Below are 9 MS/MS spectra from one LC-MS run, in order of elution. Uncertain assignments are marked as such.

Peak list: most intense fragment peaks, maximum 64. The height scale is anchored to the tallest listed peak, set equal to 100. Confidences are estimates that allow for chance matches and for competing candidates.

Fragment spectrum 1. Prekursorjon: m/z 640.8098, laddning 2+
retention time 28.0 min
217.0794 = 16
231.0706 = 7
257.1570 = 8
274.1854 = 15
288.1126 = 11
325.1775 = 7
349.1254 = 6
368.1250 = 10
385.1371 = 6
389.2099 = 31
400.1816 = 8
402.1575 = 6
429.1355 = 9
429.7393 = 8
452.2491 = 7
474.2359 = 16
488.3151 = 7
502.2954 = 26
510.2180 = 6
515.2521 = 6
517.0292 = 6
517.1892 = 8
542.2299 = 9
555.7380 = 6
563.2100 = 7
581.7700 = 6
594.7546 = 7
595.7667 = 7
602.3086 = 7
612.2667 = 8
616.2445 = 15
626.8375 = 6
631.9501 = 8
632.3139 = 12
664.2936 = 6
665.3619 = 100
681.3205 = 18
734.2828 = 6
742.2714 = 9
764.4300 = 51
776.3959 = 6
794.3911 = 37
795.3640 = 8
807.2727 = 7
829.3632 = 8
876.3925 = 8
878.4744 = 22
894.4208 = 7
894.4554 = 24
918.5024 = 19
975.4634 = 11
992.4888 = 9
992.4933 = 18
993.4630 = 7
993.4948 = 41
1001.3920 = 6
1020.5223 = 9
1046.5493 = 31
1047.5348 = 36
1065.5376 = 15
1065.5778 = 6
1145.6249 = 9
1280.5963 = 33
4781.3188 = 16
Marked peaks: 274.19 = y2 +VR; 389.21 = y3 +D; 502.30 = y4 +I; 665.36 = y5 +Y; 764.43 = y6 +V; 878.47 = y7 +N; 993.49 = y8 +N[Deamidated]; 217.08 = b2 +TD; 288.11 = b3 +A; 517.19 = b5 +N[Deamidated]N; 616.24 = b6 +V; 257.16 = y2-NH3; 581.77 = y10-NH3²⁺; 385.14 = b4-H2O; 400.18 = internal-AN[Deamidated]NV
ID: TDAN[Deamidated]NVYIDVR (prob. 85%) or TDANN[Deamidated]VYIDVR (prob. 15%)
Mods: deamidation on N4; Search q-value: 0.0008; Protein match: Autotransporter protein (CCNA_00290, A0A0H3C5K7); Residues whose order the peaks leave open: T1-D2, V10-R11

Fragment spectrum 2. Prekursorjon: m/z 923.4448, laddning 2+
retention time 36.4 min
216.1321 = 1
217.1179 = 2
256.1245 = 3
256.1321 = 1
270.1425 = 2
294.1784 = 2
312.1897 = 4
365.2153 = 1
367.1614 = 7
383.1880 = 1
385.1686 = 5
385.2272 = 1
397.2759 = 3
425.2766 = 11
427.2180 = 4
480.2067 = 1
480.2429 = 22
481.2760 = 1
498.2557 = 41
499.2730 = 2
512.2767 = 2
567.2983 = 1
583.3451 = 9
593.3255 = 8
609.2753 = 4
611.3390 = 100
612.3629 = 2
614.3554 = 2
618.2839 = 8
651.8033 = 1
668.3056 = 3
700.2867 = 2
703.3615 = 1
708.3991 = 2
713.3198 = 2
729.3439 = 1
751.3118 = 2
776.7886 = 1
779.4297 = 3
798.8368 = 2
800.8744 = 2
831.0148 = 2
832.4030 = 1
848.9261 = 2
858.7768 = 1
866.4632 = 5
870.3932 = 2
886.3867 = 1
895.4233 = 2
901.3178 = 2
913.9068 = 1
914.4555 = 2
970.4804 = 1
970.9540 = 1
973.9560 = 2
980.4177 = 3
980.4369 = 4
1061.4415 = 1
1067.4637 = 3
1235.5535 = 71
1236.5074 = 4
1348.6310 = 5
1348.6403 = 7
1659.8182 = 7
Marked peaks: 980.44 = y8; 1067.46 = y9 +S; 1235.55 = y11 +PA; 618.28 = y11²⁺; 1348.64 = y12 +I; 1659.82 = y15 +PTL; 385.17 = b4; 498.26 = b5 +L; 611.34 = b6 +I; 708.40 = b7 +P; 779.43 = b8 +A; 866.46 = b9 +S; 609.28 = y11-H2O²⁺; 367.16 = b4-H2O; 480.24 = b5-H2O; 593.33 = b6-H2O; 256.13 = a3; 583.35 = a6; 294.18 = internal-PTL-H2O; 312.19 = internal-PTL; 425.28 = internal-PTLI; 427.22 = internal-DPTL
ID: ADPTLIPASPSEDDYVR (prob. 90%)
Mods: none; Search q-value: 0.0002; Protein match: Pyridoxine/pyridoxamine 5'-phosphate oxidase (pdxH, B8H292); Termini: one end was not made by the enzyme; Residues whose order the peaks leave open: A1-D2, P3-T4, P10-R17

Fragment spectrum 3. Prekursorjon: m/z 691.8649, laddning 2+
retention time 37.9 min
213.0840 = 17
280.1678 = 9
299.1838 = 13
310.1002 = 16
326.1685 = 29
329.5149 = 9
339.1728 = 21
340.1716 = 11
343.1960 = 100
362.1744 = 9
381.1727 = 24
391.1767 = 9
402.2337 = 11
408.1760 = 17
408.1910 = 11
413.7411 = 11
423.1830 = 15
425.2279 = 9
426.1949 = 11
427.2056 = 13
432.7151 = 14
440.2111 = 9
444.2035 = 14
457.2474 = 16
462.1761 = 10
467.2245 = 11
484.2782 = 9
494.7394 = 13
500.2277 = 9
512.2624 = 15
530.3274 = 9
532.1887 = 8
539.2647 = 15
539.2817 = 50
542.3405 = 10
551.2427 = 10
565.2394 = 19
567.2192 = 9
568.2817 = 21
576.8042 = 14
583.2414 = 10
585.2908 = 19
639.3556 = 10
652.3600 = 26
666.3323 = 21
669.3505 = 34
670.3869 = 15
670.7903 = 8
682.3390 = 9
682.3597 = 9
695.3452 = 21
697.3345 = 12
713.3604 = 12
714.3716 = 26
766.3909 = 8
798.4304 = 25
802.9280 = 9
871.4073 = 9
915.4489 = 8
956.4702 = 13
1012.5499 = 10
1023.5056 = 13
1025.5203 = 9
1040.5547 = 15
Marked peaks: 343.20 = y3 +PNL; 457.25 = y4 +N; 585.29 = y5 +Q; 713.36 = y6 +Q; 444.20 = b4; 670.39 = b6 +LI; 798.43 = b7 +Q; 1040.55 = b9 +QN; 326.17 = y3-NH3; 440.21 = y4-NH3; 568.28 = y5-NH3; 339.17 = b3-H2O; 426.19 = b4-H2O; 539.28 = b5-H2O; 652.36 = b6-H2O; 1023.51 = b9-NH3
ID: EVQSLIQQNPNL (prob. 85%)
Mods: none; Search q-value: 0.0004; Protein match: YnbE-like lipoprotein (CCNA_03666, A0A0H3CDP7); Termini: one end was not made by the enzyme; Residues whose order the peaks leave open: E1-S4, P10-L12

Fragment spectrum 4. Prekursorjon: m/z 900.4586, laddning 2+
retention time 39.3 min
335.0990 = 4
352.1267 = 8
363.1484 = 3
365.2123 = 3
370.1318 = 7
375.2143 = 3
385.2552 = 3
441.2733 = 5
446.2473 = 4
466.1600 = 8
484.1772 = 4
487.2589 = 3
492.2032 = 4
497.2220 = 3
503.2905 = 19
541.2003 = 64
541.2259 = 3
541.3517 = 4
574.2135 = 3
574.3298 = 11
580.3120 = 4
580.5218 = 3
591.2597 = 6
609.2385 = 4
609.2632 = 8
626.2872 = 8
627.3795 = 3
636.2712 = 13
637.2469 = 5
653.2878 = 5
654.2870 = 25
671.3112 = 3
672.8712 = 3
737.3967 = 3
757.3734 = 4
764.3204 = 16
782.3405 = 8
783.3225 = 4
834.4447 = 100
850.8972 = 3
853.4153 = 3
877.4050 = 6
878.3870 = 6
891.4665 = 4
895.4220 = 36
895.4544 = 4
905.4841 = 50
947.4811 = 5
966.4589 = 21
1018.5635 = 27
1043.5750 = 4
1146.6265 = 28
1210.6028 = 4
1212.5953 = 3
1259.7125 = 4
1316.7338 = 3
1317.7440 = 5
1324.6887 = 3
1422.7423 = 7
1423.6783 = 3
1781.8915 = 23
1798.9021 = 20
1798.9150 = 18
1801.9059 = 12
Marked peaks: 503.29 = y4; 574.33 = y5 +A; 737.40 = y6 +Y; 834.44 = y7 +P; 905.48 = y8 +A; 1018.56 = y9 +L; 1146.63 = y10 +Q; 1259.71 = y11 +L; 1316.73 = y12 +G; 370.13 = b4; 484.18 = b5 +N; 541.20 = b6 +G; 654.29 = b7 +L; 782.34 = b8 +Q; 895.42 = b9 +L; 966.46 = b10 +A; 352.13 = b4-H2O; 466.16 = b5-H2O; 636.27 = b7-H2O; 637.25 = b7-NH3; 764.32 = b8-H2O; 877.41 = b9-H2O; 878.39 = b9-NH3; 626.29 = a7; 1317.74 = y12 M+1
ID: N[Ammonia-loss]NGTNGLQLAPYATVQR (prob. 35%) or NN[Ammonia-loss]GTNGLQLAPYATVQR (prob. 35%)

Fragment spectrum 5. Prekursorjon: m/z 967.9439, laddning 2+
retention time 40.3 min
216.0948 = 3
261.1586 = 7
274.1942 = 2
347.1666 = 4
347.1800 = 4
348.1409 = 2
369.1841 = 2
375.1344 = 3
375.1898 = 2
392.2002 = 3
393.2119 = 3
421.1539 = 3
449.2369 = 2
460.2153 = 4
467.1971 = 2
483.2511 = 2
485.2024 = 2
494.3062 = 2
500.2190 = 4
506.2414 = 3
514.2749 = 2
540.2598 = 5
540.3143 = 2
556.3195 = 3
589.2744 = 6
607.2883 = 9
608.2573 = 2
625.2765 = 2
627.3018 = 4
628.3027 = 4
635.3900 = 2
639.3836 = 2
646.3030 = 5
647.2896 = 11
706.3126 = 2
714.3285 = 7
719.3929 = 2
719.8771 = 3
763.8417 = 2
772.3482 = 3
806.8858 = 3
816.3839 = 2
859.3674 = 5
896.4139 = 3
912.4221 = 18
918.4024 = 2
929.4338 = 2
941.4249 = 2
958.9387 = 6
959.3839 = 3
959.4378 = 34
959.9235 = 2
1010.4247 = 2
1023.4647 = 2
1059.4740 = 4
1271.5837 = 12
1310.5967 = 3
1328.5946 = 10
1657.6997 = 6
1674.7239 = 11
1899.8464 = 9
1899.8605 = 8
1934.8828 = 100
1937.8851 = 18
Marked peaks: 540.26 = y4; 627.30 = y5 +S; 714.33 = y6 +S; 912.42 = y8 +PT; 1271.58 = y11 +PDF; 1328.59 = y12 +G; 772.35 = y14²⁺ +NT; 1674.72 = y15 +M; 261.16 = b2 +LF; 392.20 = b3 +M; 506.24 = b4 +N; 607.29 = b5 +T; 1023.46 = b9; 1310.60 = y12-H2O; 706.31 = y13-H2O²⁺; 763.84 = y14-NH3²⁺; 1657.70 = y15-NH3; 589.27 = b5-H2O; 646.30 = b6-H2O; 647.29 = b6-NH3; 859.37 = b8-NH3; 958.94 = p-H2O²⁺; 959.44 = p-NH3²⁺; 1934.88 = p
ID: LFMNTGPDFPTSSYETK (prob. 99%)
Mods: none; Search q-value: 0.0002; Protein match: TonB-dependent outer membrane receptor ChvT (chvT, A0A0H3CCA6); Termini: one end was not made by the enzyme; Residues whose order the peaks leave open: L1-F2, P7-F9, P10-T11, Y14-K17

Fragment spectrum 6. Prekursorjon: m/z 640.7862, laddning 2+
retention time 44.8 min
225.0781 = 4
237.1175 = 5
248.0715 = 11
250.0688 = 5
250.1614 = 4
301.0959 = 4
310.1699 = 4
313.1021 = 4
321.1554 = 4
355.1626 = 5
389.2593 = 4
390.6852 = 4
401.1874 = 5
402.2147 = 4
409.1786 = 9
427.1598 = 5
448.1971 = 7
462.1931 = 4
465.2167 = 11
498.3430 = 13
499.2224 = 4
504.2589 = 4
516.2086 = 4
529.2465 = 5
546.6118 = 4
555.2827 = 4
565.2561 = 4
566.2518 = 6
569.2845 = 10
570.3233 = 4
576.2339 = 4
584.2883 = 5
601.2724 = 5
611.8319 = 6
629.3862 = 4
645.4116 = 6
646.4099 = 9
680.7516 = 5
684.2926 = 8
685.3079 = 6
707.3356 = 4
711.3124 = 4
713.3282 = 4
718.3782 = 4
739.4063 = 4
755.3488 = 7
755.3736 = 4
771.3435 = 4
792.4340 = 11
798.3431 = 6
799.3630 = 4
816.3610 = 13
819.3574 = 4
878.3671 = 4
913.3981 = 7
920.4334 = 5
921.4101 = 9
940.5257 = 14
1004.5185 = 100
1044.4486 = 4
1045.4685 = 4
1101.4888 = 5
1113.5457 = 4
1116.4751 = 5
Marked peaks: 465.22 = y4; 920.43 = y9; 248.07 = b2 +SC[Carbamidomethyl]; 529.25 = b5 +LPA; 816.36 = b8 +ADT; 913.40 = b9 +P; 1044.45 = b10 +M; 798.34 = b8-H2O
ID: SC[Carbamidomethyl]LPAADTPMAF (prob. 80%)

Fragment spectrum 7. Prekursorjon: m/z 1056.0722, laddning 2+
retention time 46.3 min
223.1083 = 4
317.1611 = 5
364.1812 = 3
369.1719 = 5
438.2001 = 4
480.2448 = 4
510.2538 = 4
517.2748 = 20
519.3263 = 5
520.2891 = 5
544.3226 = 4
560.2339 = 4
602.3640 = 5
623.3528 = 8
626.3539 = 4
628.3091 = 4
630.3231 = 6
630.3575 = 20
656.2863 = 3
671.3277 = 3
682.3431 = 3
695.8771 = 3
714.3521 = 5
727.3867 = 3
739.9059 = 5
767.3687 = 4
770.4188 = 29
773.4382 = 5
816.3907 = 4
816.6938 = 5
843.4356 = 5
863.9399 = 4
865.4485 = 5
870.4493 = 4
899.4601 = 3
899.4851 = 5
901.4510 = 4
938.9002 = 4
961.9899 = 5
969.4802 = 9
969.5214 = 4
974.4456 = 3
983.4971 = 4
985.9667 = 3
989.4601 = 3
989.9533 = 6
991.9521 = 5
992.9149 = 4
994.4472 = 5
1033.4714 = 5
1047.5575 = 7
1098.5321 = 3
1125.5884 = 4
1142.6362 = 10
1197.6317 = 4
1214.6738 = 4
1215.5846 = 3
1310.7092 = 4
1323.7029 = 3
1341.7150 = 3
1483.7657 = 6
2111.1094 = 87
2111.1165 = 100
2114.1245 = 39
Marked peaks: 544.32 = y5; 770.42 = y7 +PE; 969.52 = y9 +AQ; 1197.63 = y11 +N[Deamidated]I; 1310.71 = y12 +L; 517.27 = b4; 630.36 = b5 +L; 1142.64 = b10; 1341.72 = b12 +AQ; 727.39 = b6-NH3; 1125.59 = b10-NH3; 1323.70 = b12-H2O; 1047.56 = p-NH3²⁺
ID: FQQLLNGLN[Deamidated]IAQPENAIAR (prob. 30%) or FQQLLNGLNIAQ[Deamidated]PENAIAR (prob. 10%)

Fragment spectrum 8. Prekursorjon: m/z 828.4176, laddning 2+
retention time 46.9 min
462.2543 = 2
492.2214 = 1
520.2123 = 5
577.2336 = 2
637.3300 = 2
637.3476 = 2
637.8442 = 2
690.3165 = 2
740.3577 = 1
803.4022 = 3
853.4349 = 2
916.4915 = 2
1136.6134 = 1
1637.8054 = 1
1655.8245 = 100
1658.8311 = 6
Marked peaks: 462.25 = y4; 853.43 = y7 +IYD; 1136.61 = y10 +GLI; 637.35 = y11²⁺ +H; 520.21 = b5; 577.23 = b6 +G; 690.32 = b7 +L; 803.40 = b8 +I; 916.49 = b9 +I; 492.22 = a5; 1655.82 = p; 637.84 = y11²⁺ M+1
ID: DN[Ammonia-loss]GLHGLIIYDDLSK (prob. 70%)

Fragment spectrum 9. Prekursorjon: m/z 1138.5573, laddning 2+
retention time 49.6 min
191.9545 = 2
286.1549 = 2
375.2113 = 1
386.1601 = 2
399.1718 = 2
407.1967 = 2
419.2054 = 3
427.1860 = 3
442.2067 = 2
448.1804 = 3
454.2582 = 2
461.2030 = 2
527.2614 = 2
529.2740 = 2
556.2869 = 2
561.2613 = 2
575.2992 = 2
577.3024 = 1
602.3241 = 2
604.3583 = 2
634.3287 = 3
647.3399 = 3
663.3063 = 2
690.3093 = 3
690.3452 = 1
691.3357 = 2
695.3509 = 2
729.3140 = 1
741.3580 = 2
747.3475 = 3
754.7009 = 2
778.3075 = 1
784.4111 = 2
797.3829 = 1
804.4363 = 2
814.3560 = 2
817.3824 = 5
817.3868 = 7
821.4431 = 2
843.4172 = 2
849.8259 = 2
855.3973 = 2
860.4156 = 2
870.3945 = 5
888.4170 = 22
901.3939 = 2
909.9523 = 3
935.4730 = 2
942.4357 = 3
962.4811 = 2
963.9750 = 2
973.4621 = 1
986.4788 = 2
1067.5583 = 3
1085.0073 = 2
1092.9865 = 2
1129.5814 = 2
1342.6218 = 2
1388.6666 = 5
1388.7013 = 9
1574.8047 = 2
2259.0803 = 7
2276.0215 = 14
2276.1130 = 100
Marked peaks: 375.21 = y3 +MPK; 602.32 = y5 +NL; 1388.70 = y15; 817.38 = b9; 888.42 = b10 +A; 1342.62 = b16; 843.42 = y19-NH3²⁺; 973.46 = y21-NH3²⁺; 556.29 = b6-H2O; 729.31 = b8-NH3; 870.39 = b10-H2O; 2276.11 = p
ID: GANAFLN[Deamidated]GAAPGGSGVGGAFNLMPK (prob. 55%)

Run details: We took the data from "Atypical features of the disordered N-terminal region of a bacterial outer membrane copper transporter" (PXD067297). Origin (species): Caulobacter vibrioides NA1000. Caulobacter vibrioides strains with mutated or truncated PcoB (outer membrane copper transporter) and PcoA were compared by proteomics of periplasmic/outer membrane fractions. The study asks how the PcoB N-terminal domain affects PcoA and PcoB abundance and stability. Recorded for this sample: strain: NA1000; medium: PYE. Digestion protease: trypsin. Analysis was carried out on timsTOF Pro.